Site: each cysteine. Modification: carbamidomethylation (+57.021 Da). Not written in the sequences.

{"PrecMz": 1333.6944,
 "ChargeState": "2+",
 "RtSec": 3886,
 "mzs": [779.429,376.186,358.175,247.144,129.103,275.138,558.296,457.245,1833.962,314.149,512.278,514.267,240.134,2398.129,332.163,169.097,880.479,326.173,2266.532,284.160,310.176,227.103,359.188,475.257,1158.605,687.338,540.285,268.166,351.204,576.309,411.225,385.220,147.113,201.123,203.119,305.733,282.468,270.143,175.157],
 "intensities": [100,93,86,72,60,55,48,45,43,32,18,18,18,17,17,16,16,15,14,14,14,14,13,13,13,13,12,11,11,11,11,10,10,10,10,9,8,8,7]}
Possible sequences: {"(+26)-TFTVTEKPEVIDASELTPAVTTYK": 0.90}
Modified residues: an acetaldehyde adduct on the N-terminus; Theoretical neutral mass: 2665.3738 Da; Error: +0.2 ppm; Cleavages seen: 12 of 23; Protein match: Immunoglobulin G-binding protein G (spg, P06654); Taxon: Streptococcus sp.; Measured neutral mass: 2665.374 Da; Residues whose order the peaks leave open: T1-F2, E6-K7, P8-V10, I11-L16, P18-V20
Annotated peaks: y1+ +K 147.113, y2+ +Y 310.176, y3+ +T 411.225, y4+ +T 512.278, y7+ +PAV 779.429, y8+ +T 880.479, y17+ 1833.962, b2+ +(+26)-TF 275.138, b3+ +T 376.186, b4+ +V 475.257, b5+ +T 576.309, b10+ 1158.605, y1-H2O+ 129.103, b3-H2O+ 358.175, b4-H2O+ 457.245, b5-H2O+ 558.296, b6-H2O+ 687.338, a2+ 247.144, internal PA 169.097, internal TV 201.123, internal PE 227.103, internal PAV 268.166, internal TPA 270.143, internal PEV 326.173

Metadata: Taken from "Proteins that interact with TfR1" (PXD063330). Material from Homo sapiens was analysed. Conditions of this sample: material: cell lysate immunoprecipitate; genotype: stable Flag-TfR1 expression; treatment: anti-Flag pull-down (bait Flag-TfR1); extract: anti-Flag immunoprecipitation, gel-excised tryptic digest. The digest was prepared with trypsin. Recorded with HCD fragmentation (instrument: Q Exactive).